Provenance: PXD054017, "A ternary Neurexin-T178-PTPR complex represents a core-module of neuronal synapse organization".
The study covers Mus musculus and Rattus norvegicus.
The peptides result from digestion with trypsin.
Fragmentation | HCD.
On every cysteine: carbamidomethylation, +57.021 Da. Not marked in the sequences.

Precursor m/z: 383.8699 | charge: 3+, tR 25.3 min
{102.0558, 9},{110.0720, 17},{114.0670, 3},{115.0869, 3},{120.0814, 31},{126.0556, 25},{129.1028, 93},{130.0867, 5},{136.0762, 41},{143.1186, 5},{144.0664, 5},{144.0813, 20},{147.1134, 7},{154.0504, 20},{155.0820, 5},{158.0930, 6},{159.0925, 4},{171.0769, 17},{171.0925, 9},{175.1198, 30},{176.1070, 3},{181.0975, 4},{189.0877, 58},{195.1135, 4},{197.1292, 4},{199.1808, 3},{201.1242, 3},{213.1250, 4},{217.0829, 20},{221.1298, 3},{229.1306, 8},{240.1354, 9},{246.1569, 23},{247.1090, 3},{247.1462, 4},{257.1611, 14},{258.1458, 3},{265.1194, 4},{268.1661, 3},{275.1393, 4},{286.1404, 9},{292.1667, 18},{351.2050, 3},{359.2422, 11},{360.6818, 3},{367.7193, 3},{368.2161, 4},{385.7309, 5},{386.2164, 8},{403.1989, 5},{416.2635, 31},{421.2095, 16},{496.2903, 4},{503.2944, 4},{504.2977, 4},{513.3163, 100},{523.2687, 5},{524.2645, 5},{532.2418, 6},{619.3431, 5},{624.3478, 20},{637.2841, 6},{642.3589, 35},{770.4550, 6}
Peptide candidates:
- SEYKEPGIAR - 99%
Mods: none
Elemental formula: C50H80N14O17
Calculated mass: 1148.5826 Da
Precursor error: +4.6 ppm
Matched intensity: 58%
Cleavages seen: 8 of 9
Observed mass: 1148.588 Da
Residues whose order the peaks leave open: S1-E2
Assignments:
y1 175.12
y2 246.16
y3 359.24
y4 416.26
y5 513.32
y5^2 257.16
y6 642.36
y7 770.46
y7^2 385.73
b2 217.08
b5 637.28
y1-NH3 158.09
y2-NH3 229.13
y5-NH3 496.29
y6-H2O 624.35
y9-NH3^2 523.27
a2 189.09
internal PG 155.08
internal KE-H2O 240.14
internal KE 258.15
internal PGI 268.17
internal YK 292.17
internal EYK-H2O 403.20
internal EYK 421.21
immonium E 102.06
immonium Y 136.08